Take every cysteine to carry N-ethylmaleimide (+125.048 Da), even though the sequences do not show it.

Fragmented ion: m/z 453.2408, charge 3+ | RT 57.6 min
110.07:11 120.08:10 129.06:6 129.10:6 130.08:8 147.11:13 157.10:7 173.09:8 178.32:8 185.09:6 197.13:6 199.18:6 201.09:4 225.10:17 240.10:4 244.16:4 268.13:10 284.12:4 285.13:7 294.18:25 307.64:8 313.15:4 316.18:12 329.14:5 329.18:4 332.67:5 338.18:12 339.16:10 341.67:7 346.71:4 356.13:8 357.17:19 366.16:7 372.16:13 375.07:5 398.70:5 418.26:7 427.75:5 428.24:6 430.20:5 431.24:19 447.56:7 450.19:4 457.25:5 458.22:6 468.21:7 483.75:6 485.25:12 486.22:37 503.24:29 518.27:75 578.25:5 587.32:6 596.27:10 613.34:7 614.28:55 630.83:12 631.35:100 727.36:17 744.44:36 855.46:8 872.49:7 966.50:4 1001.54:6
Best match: PSTAEQIISHFK
Posterior probability: 99%
Competing matches: n/a
Mods: none
Theoretical neutral mass: 1356.7038 Da
Error: -2.3 ppm
Backbone bonds with an ion: 10 of 11
Precursor neutral mass: 1356.701 Da
Peak annotations:
147.11 y1+
294.18 y2+
431.24 y3+
518.27 y4+
631.35 y5+
316.18 y5++
744.44 y6+
872.49 y7+
1001.54 y8+
587.32 y10++
630.83 y11++
185.09 b2+
357.17 b4+
486.22 b5+
614.28 b6+
727.36 b7+
129.10 y1-H2O+
130.08 y1-NH3+
613.34 y5-H2O+
855.46 y7-NH3+
427.75 y7-H2O++
428.24 y7-NH3++
268.13 b3-H2O+
339.16 b4-H2O+
468.21 b5-H2O+
596.27 b6-H2O+
157.10 a2+
329.18 a4+
458.22 a5+
447.56 parent-NH3+++
173.09 TA internal
201.09 AE internal
225.10 SH internal
285.13 HF internal
329.14 AEQ internal
338.18 ISH internal
372.16 SHF internal
485.25 ISHF internal
110.07 immonium H
120.08 immonium F

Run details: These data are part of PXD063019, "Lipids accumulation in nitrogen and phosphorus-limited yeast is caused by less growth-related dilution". Species listed for the study: Yarrowia lipolytica and Rhodotorula toruloides. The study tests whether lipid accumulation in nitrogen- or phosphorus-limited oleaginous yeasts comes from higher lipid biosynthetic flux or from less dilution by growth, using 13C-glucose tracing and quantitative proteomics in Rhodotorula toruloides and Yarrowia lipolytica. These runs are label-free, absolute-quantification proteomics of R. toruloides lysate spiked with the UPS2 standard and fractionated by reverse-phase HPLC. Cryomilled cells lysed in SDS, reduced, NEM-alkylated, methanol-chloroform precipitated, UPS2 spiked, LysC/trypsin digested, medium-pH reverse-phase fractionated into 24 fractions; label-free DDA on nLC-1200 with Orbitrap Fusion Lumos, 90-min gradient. Sample details: strain: IFO0880; material: cells; method: label-free data-dependent acquisition, Orbitrap Fusion Lumos. Digest: trypsin. Fragmentation method: HCD.